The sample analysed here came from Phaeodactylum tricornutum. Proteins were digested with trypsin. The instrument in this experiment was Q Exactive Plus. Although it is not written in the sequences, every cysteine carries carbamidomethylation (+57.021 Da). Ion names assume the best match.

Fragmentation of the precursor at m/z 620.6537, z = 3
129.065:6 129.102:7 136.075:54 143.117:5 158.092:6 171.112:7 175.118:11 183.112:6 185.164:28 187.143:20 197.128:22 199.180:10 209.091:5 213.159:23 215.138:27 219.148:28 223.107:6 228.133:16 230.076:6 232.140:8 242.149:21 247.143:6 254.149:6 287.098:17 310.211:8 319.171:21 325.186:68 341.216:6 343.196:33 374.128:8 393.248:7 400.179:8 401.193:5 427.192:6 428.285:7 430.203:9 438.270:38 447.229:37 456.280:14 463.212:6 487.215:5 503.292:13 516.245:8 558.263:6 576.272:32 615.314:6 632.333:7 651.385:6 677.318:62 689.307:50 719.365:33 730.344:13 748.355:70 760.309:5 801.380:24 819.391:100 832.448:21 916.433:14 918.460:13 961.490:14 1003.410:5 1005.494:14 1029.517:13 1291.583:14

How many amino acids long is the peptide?
20 residues.

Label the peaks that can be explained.
129.07 = b2, 143.12 = int(IG-CO), 158.09 = y1-NH3, 171.11 = int(IG), 175.12 = y1, 187.14 = int(IT-CO), 197.13 = int(IT-H2O), 215.14 = int(IT), 228.13 = int(IGG), 230.08 = int(GGD), 232.14 = y2, 242.15 = b3, 287.10 = int(GGGD), 319.17 = y3, 325.19 = b4-H2O, 341.22 = int(IIGG), 343.20 = b4, 401.19 = y8-H2O++, 428.29 = a5, 430.20 = y4-NH3, 438.27 = b5-H2O, 447.23 = y4, 456.28 = b5, 558.26 = y5-H2O, 576.27 = y5, 677.32 = y6, 730.34 = y7-H2O, 748.36 = y7, 801.38 = y8-H2O, 819.39 = y8, 918.46 = y9, 1005.49 = y10, 1291.58 = y14

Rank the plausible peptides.
1. GAITIIGGGDSVAATEQSGR: 0.99
Apparently also in the isolation window: LVINLPEDNSK [z=2] - 213.16 = b2, 463.21 = y4, 689.31 = y6, 916.43 = y8, 1029.52 = y9